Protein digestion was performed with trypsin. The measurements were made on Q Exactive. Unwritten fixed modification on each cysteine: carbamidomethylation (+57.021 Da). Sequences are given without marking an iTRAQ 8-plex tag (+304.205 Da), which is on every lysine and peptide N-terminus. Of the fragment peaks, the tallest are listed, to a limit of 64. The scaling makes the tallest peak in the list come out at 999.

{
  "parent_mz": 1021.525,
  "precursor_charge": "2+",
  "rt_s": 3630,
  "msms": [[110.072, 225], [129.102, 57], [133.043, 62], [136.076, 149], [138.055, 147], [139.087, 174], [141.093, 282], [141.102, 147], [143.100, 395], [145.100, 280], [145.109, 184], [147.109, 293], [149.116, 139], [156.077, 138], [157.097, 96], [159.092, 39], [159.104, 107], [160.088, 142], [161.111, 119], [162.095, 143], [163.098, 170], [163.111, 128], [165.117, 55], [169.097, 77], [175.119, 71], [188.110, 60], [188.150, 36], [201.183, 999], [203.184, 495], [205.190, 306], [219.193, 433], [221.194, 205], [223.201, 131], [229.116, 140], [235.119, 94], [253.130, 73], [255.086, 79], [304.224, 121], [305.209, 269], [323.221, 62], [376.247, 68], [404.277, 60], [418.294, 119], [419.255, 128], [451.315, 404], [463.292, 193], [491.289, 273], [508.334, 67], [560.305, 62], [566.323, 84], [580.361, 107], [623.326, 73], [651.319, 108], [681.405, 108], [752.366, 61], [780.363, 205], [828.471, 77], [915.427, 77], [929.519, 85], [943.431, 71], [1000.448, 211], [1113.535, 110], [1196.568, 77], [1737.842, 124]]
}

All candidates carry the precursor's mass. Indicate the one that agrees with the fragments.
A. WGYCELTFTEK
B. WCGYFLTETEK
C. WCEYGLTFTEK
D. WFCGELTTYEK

Choice C (WCEYGLTFTEK). Matched fragment ions of the b and y series: 8 for A, 5 for B, 11 for C and 3 for D.

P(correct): 0.99
Explained peaks: 133.043 -> imm. C(cam), 136.076 -> imm. Y, 159.092 -> imm. W, 305.209 -> tag ion, 451.315 -> y1, 463.292 -> a1, 491.289 -> b1, 580.361 -> y2, 623.326 -> a2, 651.319 -> b2, 681.405 -> y3, 752.366 -> a3, 780.363 -> b3, 828.471 -> y4, 915.427 -> a4, 929.519 -> y5, 943.431 -> b4, 1000.448 -> b5, 1113.535 -> b6, 1196.568 -> b7-H2O